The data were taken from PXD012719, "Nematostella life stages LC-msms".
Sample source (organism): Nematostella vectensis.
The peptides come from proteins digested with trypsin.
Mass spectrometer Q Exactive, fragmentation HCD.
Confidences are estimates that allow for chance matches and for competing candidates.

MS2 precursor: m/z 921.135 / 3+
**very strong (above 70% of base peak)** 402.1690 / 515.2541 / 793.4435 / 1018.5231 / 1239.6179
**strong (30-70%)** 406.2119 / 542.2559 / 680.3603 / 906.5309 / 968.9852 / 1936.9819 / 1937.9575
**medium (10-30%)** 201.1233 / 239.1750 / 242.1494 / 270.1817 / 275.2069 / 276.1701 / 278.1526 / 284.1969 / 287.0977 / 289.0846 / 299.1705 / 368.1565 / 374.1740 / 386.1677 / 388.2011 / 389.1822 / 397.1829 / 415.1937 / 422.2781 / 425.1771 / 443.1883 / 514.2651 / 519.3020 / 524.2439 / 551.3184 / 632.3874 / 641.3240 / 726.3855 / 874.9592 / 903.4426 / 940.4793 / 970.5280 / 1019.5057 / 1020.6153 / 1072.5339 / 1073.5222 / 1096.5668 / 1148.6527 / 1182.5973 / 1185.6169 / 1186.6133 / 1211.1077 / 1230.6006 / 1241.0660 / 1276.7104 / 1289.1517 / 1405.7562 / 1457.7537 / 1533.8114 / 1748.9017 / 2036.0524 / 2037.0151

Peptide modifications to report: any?
Modifications to report: none.

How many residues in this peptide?
26 residues in total.

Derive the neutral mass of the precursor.
2760.383 Da, which is the difference m/z − 1.00728 multiplied by 3.

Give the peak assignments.
270.1817	int LVG
275.2069	y(2)
276.1701	int FK
284.1969	b(3)
287.0977	int GGGD
368.1565	int QQE-H2O
386.1677	int QQE
422.2781	y(3)
551.3184	y(4)
680.3603	y(5)
726.3855	b(9)
793.4435	y(6)
874.9592	y(14)^2
906.5309	y(7)
940.4793	y(15)^2
968.9852	y(16)^2
1018.5231	y(17)^2
1096.5668	y(19)^2
1148.6527	y(9)
1182.5973	y(21)^2
1211.1077	y(22)^2
1230.6006	y(23)-H2O^2
1239.6179	y(23)^2
1276.7104	y(10)
1289.1517	y(24)^2
1405.7562	y(11)
1533.8114	y(12)
1748.9017	y(14)
1936.9819	y(16)
2036.0524	y(17)

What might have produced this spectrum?
ALVGGGDGVVGMSQQEQELIIEEFKK - probable

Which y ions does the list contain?
y2, y3, y4, y5, y6, y7, y9, y10, y11, y12, y14, y15, y16, y17, y19, y21, y22, y23 and y24.

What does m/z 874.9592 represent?
m/z 874.9592 is assigned as y(14)^2, that is, the last 14 residues (SQQEQELIIEEFKK), charge 2+.

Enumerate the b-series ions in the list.
b3 and b9.